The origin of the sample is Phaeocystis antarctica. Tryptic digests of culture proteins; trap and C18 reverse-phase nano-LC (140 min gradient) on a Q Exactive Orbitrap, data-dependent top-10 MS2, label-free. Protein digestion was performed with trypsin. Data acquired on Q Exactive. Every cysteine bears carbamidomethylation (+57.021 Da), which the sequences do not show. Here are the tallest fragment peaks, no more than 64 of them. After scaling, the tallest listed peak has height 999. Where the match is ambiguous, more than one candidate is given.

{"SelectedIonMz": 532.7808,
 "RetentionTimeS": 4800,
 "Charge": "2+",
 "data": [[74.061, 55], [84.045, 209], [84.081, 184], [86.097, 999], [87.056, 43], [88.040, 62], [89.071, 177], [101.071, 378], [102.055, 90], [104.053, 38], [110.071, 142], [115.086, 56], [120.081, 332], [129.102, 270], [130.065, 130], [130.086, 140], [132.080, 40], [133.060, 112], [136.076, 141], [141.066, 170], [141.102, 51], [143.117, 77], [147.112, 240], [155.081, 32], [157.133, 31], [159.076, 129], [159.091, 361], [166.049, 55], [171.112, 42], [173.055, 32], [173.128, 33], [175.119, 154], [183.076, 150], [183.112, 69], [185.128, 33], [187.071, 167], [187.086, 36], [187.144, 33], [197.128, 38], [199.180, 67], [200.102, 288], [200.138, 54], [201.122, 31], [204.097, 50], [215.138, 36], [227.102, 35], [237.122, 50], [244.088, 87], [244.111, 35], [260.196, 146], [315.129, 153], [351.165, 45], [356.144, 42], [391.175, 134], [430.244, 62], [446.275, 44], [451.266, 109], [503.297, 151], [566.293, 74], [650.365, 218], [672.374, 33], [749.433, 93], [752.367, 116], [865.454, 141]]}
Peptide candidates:
* AQLWDYLR 0.90
Modifications: none; Chemical formula: C50H73N13O13; Error: +1.8 ppm; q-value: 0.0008; Taxon: Phaeocystis antarctica; Order not fixed by the main ion series: A1-Q2, Y6-L7
Fragment annotation: 175.119 = y(1), 451.266 = y(3), 566.293 = y(4), 752.367 = y(5), 865.454 = y(6), 200.102 = b(2), 183.076 = b(2)-NH3, 84.045 = immonium Q-NH3, 86.097 = immonium L/I, 88.040 = immonium D, 101.071 = immonium Q, 136.076 = immonium Y, 159.091 = immonium W
Looks chimeric with: ADQVFGWLK/2 at m/z 532.28, with 147.112 = y(1), 187.071 = b(2), 260.196 = y(2), 315.129 = b(3), 446.275 = y(3), 503.297 = y(4), 650.365 = y(5), 749.433 = y(6)